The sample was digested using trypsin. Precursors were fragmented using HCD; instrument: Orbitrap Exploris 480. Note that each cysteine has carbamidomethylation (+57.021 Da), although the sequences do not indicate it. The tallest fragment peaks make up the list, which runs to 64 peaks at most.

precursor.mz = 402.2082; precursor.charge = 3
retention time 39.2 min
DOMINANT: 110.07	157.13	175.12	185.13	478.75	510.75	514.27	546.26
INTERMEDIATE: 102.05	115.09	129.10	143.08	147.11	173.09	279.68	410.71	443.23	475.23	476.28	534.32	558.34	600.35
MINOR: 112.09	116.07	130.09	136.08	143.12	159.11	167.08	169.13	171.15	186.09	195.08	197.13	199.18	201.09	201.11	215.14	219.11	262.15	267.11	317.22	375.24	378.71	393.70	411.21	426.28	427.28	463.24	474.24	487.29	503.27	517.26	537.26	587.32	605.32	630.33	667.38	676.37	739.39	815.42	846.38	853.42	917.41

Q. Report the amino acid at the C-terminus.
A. Arginine (R).

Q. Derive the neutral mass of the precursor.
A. In daltons, 1203.603, from (m/z − 1.00728) × 3.

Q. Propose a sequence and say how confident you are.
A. LAAEM(+15.99)DNLRR (secure)

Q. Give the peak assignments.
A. E immonium (102.05); R-NH3 immonium (112.09); AA-CO internal (115.09); AA internal (143.08); a2 (157.13); AE-CO internal (173.09); y1 (175.12); b2 (185.13); AE internal (201.09); y4^2 (279.68); y6-CH4SO^2 (378.71); y6^2 (410.71); y3-NH3 (427.28); y7-CH4SO^2 (443.23); y7^2 (475.23); y8-CH4SO^2 (478.75); y8^2 (510.75); y9-CH4SO^2 (514.27); y9-H2O^2 (537.26); y9^2 (546.26); y4 (558.34)

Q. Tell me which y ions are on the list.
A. y1, y4, y6, y7, y8 and y9.

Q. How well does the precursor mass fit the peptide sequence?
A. The calculated m/z is 402.2083, so the error is -0.2 ppm.